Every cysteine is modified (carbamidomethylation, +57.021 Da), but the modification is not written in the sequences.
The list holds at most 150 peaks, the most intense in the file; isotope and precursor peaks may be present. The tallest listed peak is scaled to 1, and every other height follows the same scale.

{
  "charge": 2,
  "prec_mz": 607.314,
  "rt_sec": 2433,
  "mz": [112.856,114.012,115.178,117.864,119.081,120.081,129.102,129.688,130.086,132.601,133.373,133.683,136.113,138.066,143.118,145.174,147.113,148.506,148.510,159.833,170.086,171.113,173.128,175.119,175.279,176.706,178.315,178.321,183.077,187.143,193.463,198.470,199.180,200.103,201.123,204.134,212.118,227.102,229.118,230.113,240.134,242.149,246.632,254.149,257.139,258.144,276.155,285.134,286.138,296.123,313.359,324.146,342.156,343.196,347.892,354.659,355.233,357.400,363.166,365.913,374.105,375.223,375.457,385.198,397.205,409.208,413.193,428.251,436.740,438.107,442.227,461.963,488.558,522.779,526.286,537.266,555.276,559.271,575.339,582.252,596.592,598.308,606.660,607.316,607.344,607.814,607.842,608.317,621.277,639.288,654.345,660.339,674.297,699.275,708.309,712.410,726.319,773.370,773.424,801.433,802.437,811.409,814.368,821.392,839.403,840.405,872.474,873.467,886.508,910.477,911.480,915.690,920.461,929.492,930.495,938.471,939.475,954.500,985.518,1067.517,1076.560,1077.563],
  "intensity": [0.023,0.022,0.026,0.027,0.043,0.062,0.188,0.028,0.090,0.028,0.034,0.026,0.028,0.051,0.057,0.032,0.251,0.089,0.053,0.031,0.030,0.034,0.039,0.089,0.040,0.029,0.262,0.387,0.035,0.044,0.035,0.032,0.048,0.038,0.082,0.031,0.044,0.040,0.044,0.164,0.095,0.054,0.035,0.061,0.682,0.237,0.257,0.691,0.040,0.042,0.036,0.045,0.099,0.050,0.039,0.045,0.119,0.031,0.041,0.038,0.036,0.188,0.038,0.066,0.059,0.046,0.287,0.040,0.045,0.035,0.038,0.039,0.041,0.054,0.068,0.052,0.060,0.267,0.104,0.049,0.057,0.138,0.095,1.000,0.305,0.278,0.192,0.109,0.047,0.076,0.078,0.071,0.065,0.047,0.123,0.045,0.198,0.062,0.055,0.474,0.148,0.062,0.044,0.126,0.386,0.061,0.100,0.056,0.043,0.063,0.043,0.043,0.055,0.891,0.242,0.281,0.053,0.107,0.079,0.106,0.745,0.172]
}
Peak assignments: y1 147.113; y2 276.155; y3 375.223; y5 575.339; y7 801.433; y8 872.474; y8^2 436.740; y9 929.492; y10 1076.560; b2 285.134; b3 342.156; b4 413.193; b6 639.288; b7 726.319; b8 839.403; b9 938.471; b10 1067.517; y1-H2O 129.102; y1-NH3 130.086; y2-H2O 258.144; b3-H2O 324.146; b6-H2O 621.277; b7-H2O 708.309; b7-H2O^2 354.659; b8-H2O 821.392; b9-H2O 920.461; a2 257.139; a4 385.198; a8 811.409; a9 910.477; p-H2O^2 598.308; p^2 607.316; int(SL-CO) 173.128; int(SL) 201.123; int(PE) 227.102; int(VE) 229.118; int(PESLV) 526.286; immonium F 120.081; b2 M+1 286.138; p^2 M+1 607.814; p^2 M+2 608.317; y7 M+1 802.437; b8 M+1 840.405; a9 M+1 911.480; y9 M+1 930.495; b9 M+1 939.475; y10 M+1 1077.563
Candidate peptides:
#1 HFGAPESLVEK, high, 99%
PTMs: none
Molecular formula: C55H84N14O17
Calculated mass: 1212.6139 Da
Backbone bonds with an ion: 9 of 10
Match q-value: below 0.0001

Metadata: Recorded for this sample: organism: Homo sapiens; method: Orbitrap Fusion Lumos, trypsin digest, EThcD. Protein cleavage by trypsin. The method of fragmentation was HCD.